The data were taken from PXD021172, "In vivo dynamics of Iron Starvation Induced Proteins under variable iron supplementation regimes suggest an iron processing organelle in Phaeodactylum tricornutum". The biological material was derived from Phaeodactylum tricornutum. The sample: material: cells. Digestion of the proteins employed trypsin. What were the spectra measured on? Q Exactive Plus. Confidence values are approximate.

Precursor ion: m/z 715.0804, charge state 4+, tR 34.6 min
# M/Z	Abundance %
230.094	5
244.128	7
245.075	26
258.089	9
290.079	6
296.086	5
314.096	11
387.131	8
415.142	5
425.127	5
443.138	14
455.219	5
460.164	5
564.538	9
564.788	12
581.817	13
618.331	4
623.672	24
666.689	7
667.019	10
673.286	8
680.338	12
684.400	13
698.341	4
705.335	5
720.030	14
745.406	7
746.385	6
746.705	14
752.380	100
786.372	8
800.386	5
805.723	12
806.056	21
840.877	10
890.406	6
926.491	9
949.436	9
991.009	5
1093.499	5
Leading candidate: [-17.0265]-QSDEC[+57.0215]PC[+57.0215]EPLQRPDRFNKEELAR
Estimated confidence: probable
Lower-ranked matches: none close
Mods: cyclisation to pyroglutamate on the N-terminus, carbamidomethylation on C5 and carbamidomethylation on C7
Formula: C118H185N37O42S2
Calculated mass: 2856.2919 Da
Mass error: +0.2 ppm
Bonds covered: 7 of 22
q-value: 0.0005
Species: Phaeodactylum tricornutum
Observed mass: 2856.292 Da
Residues whose order the peaks leave open: Q1-D3, P9-D14, R15-R23
Fragment matches: 230.094 -> int. C[+57.0215]P-CO, 245.075 -> int. DE, 258.089 -> int. C[+57.0215]P, 290.079 -> int. EC[+57.0215], 296.086 -> b3-H2O, 314.096 -> b3, 387.131 -> int. EC[+57.0215]P, 415.142 -> a4, 425.127 -> b4-H2O, 443.138 -> b4, 581.817 -> y9²⁺, 623.672 -> y15³⁺, 666.689 -> y16³⁺, 667.019 -> y16³⁺ isotope, 720.030 -> y17³⁺, 752.380 -> y18³⁺, 805.723 -> y19³⁺, 806.056 -> y19³⁺ isotope, 926.491 -> y15-NH3²⁺, 991.009 -> y16-NH3²⁺